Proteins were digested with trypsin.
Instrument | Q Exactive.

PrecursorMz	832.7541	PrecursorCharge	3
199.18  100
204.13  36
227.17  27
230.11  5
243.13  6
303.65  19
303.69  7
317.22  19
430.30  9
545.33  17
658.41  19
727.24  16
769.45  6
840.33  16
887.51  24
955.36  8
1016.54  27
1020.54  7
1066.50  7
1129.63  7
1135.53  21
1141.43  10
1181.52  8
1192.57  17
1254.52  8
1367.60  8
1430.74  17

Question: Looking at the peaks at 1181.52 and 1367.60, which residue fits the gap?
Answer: The interval measures 186.08 and matches tryptophan (W), residue mass 186.08.

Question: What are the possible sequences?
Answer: ILDDTEEHIDWLETQIDLIGK
Match confidence: high, 99%
Close rivals: n/a

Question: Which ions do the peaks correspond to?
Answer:
199.18 a2
204.13 y2
227.17 b2
230.11 TQ internal
243.13 LE internal
317.22 y3
430.30 y4
545.33 y5
658.41 y6
769.45 y7-NH3
887.51 y8
1016.54 y9
1066.50 b9
1129.63 y10
1135.53 y19^2
1181.52 b10
1367.60 b11
1430.74 y12

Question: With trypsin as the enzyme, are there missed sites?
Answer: Zero.